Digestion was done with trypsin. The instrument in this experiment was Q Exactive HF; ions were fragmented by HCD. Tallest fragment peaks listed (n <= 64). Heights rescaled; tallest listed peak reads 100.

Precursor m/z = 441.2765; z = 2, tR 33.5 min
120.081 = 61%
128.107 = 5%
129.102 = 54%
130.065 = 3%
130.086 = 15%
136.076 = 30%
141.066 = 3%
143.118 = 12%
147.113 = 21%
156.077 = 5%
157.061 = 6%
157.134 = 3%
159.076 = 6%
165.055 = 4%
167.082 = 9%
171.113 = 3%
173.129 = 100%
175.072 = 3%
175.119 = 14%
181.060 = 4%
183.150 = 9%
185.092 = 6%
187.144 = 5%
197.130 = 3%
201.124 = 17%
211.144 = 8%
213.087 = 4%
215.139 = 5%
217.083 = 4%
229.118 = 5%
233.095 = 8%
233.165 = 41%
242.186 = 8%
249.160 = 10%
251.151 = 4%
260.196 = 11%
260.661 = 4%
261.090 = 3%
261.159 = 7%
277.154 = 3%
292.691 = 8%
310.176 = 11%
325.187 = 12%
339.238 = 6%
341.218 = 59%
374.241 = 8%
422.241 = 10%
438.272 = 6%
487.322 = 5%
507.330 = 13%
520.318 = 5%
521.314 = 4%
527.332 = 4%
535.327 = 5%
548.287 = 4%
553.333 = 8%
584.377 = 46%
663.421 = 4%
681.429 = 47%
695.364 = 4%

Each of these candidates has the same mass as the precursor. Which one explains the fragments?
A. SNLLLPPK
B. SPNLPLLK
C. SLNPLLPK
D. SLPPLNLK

Option D.

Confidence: near certain, 99%
Identified fragments:
- y1-H2O, 129.102
- y1-NH3, 130.086
- y1, 147.113
- a2, 173.129
- int(LP-CO), 183.150
- b2, 201.124
- int(LP), 211.144
- y2-H2O, 242.186
- y2, 260.196
- y5++, 292.691
- int(PLN), 325.187
- y6++, 341.218
- y3, 374.241
- int(PPLN), 422.241
- int(PLNL), 438.272
- y4, 487.322
- int(PPLNL), 535.327
- y5, 584.377
- y6, 681.429